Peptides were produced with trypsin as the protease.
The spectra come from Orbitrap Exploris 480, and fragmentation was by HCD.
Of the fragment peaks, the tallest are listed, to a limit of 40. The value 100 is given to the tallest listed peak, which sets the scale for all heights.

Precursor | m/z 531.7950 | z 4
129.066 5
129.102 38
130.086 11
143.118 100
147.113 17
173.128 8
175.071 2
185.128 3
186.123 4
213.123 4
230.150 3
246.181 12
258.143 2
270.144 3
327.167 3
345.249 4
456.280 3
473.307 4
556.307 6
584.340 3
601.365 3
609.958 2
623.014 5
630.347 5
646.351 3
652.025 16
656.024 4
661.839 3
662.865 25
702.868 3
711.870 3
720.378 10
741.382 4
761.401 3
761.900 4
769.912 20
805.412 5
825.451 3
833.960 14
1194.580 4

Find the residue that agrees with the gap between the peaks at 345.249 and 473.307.
The difference is 128.058, which corresponds to glutamine (Q), residue mass 128.059.

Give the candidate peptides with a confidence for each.
- [Carbamidomethyl]-LSSIKVDTRYTTTQQVVK - 85%

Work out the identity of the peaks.
129.102 -> y1-H2O, 130.086 -> y1-NH3, 143.118 -> a1, 147.113 -> y1, 173.128 -> y3^2+, 175.071 -> internal SS, 230.150 -> a2, 246.181 -> y2, 258.143 -> b2, 327.167 -> b3-H2O, 345.249 -> y3, 456.280 -> y4-NH3, 473.307 -> y4, 556.307 -> y14^3+, 584.340 -> y5-NH3, 601.365 -> y5, 623.014 -> y16^3+, 652.025 -> y17^3+, 662.865 -> y11^2+, 720.378 -> y12^2+, 761.401 -> y13-NH3^2+, 761.900 -> y13-NH3^2+ isotope, 769.912 -> y13^2+, 825.451 -> y14-NH3^2+, 833.960 -> y14^2+

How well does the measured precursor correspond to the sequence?
From the calculated m/z, 531.7969, an error of -3.6 ppm follows.

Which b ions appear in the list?
b2.

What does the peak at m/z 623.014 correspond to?
The ion observed at m/z 623.014 is y16^3+. It represents the last 16 residues (SIKVDTRYTTTQQVVK), charge 3+.